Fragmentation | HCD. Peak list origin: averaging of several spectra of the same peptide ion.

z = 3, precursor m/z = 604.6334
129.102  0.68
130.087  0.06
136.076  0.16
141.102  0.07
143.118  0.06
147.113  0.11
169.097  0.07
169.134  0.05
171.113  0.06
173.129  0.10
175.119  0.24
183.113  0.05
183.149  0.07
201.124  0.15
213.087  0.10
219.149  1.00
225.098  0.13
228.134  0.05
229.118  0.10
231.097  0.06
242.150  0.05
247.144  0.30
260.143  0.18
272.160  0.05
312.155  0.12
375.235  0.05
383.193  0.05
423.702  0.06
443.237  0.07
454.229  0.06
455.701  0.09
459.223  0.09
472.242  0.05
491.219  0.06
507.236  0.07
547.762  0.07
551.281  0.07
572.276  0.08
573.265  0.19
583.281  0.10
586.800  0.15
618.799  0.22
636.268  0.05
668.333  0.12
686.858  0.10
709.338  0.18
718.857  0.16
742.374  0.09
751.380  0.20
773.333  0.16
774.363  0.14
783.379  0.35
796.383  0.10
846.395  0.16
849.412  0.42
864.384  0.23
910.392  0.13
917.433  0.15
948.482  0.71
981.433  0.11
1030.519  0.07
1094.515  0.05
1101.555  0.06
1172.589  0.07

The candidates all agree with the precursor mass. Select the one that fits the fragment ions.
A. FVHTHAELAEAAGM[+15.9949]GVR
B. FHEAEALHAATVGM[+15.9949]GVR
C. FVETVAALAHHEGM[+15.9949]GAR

Answer: C
How many b and y ions match? 3 for A, 1 for B and 15 for C.

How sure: 99%
Fragment annotation: 175.119 y1 | 219.149 a2 | 242.150 internal VAA | 247.144 b2 | 272.160 internal TVA | 423.702 y8-CH4SO++ | 443.237 y5-CH4SO | 455.701 y8++ | 459.223 b4-H2O | 491.219 y9++ | 507.236 y5 | 547.762 y10++ | 551.281 y11-CH4SO++ | 572.276 y6-CH4SO | 583.281 y11++ | 586.800 y12-CH4SO++ | 618.799 y12++ | 668.333 y13++ | 686.858 y14-CH4SO++ | 709.338 y7-CH4SO | 718.857 y14++ | 751.380 y15-CH4SO++ | 773.333 y7 | 783.379 y15++ | 846.395 y8-CH4SO | 910.392 y8 | 917.433 y9-CH4SO | 981.433 y9 | 1030.519 y10-CH4SO | 1094.515 y10 | 1101.555 y11-CH4SO | 1172.589 y12-CH4SO